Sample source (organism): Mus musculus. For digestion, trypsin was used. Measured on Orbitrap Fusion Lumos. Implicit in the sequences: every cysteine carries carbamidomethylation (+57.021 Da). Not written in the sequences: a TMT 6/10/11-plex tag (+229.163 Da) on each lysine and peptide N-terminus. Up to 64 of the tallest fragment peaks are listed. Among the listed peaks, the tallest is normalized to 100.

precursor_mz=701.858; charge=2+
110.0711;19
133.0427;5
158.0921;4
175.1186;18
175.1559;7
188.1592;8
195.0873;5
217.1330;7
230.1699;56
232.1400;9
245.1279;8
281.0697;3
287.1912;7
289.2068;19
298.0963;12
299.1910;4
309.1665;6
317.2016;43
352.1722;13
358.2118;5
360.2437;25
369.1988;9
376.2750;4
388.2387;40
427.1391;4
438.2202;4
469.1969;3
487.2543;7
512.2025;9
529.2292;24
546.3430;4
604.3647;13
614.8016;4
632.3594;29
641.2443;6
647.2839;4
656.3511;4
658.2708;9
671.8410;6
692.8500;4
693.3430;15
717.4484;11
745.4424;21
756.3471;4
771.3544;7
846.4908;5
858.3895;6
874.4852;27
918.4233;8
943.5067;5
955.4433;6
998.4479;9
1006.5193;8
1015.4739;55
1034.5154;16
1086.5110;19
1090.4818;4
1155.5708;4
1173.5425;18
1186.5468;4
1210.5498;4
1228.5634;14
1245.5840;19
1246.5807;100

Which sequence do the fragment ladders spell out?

The uncharged mass of the precursor at m/z 701.858 (2+) is 1401.701 Da.

y ladder, read from the C-terminal end, beginning with water plus a proton (19.018):
y1 175.1186: +156.1008 = R
y2 232.1400: +57.0214 = G
y3 369.1988: +137.0588 = H
y4 529.2292: +160.0304 = C(+57.02)
y5 658.2708: +129.0416 = E
y6 771.3544: +113.0836 = L/I
y7 918.4233: +147.0689 = F
y8 1015.4739: +97.0506 = P
y9 1086.5110: +71.0371 = A
Subtract the last y ion from the whole peptide (MH+): 316.20 = S with the terminal +229.16

b series, read from the N-terminus, beginning at a proton (1.007):
b1 317.2016: +316.1943 = S with the terminal +229.16
b2 388.2387: +71.0371 = A
b4 632.3594: +244.1207 = a gap (could be F + P, or L/I + M, in either order)
b5 745.4424: +113.0830 = L/I
b6 874.4852: +129.0428 = E
b7 1034.5154: +160.0302 = C(+57.02)
End of the b ladder to MH+ - H2O: 350.18 = an open gap

Match: SAPFIECHGR, calculated mass 1401.703 Da. The ladders do not distinguish L from I.

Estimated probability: 0.99
Interpreted peaks:
mz,ion
175.12,y1
232.14,y2
369.20,y3
529.23,y4
658.27,y5
771.35,y6
918.42,y7
1015.47,y8
1086.51,y9
317.20,b1
388.24,b2
632.36,b4
745.44,b5
874.49,b6
1034.52,b7
614.80,b9(2+)
158.09,y1-17
352.17,y3-17
512.20,y4-17
641.24,y5-17
998.45,y8-17
289.21,a1
360.24,a2
604.36,a4
717.45,a5
846.49,a6
1006.52,a7
692.85,precursor-18(2+)
693.34,precursor-17(2+)
195.09,HG internal
217.13,PF-28 internal
245.13,PF internal
298.10,CH internal
358.21,PFI internal
427.14,ECH internal
487.25,PFIE internal
647.28,PFIEC internal
110.07,immonium H
133.04,immonium C(cam)
230.17,cleaved tag